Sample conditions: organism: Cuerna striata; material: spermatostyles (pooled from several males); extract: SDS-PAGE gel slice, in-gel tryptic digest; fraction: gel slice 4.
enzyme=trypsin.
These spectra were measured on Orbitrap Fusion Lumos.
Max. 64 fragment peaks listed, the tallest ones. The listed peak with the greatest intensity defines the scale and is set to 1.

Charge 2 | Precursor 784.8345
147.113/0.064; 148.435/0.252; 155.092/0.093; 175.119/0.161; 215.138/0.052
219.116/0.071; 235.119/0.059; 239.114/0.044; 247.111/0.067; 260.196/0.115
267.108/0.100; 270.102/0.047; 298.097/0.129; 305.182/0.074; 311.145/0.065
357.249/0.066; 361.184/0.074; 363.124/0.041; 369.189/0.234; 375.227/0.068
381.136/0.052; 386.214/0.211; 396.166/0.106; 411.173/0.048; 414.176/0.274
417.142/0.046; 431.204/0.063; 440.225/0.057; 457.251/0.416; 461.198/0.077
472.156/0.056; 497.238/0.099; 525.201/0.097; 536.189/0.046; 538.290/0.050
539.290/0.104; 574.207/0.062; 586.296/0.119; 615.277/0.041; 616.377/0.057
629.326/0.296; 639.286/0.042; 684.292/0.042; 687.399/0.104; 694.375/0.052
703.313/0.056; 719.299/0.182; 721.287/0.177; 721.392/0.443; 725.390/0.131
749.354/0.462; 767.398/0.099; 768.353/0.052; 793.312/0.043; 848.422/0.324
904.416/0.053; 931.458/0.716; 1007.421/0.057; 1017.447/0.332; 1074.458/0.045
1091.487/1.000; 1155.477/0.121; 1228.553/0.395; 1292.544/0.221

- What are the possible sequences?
  FEHC(+57.02)M(+15.99)VYEAPNR, very strong

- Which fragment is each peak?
  y1 175.119, y3 386.214, y4 457.251, y5 586.296, y6 749.354, y7 848.422, y9 1155.477, y10 1292.544, b3 414.176, b4 574.207, y3-NH3 369.189, y4-NH3 440.225, y8-CH4SO 931.458, y9-CH4SO 1091.487, y10-CH4SO 1228.553, b3-H2O 396.166